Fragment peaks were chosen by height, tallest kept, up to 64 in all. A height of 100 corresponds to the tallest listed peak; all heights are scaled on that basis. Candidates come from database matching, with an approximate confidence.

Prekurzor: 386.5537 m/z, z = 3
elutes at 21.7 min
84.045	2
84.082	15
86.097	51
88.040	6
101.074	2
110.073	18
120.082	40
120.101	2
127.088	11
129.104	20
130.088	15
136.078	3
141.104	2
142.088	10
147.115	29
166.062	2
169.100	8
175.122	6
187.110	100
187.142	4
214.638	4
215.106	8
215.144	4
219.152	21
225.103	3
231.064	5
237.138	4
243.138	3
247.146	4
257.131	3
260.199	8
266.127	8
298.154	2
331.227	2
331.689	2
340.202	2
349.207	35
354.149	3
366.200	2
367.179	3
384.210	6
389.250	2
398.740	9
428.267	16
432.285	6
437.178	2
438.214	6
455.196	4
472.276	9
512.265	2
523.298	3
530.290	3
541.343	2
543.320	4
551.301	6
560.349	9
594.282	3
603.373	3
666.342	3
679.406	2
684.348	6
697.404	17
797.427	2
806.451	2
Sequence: DVFVHQTAIK
Match confidence: confident
PTMs: none
Monoisotopic mass: 1156.6241 Da
Error: +13.1 ppm
Share of listed intensity explained: 75%
Bonds covered: 7 of 9
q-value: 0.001
Neutral mass: 1156.639 Da
Peptide ends: one end was not made by the enzyme
Peak identities: y(1) +K at 147.115, y(2) +I at 260.199, y(4) +TA at 432.285, y(5) +Q at 560.349, y(6) +H at 697.404, y(6)^2 at 349.207, y(7)^2 +V at 398.740, y(8)^2 +F at 472.276, b(2) +DV at 215.106, y(1)-H2O at 129.104, y(1)-NH3 at 130.088, y(5)-NH3 at 543.320, y(6)-H2O^2 at 340.202, a(1) at 88.040, a(2) at 187.110, int(VF-CO) at 219.152, int(VH) at 237.138, int(VF) at 247.146, int(HQ) at 266.127, int(HQTA) at 438.214, int(FVHQ) at 512.265, imm. Q-NH3 at 84.045, imm. K-NH3 at 84.082, imm. L/I at 86.097, imm. H at 110.073, imm. F at 120.082

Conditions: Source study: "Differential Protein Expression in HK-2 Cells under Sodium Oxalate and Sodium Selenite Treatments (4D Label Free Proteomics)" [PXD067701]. Organism: Homo sapiens. The sample: strain: HK-2; material: cells. Cleavage enzyme: trypsin. The fragmentation method was HCD, and the measurements were made on Q Exactive.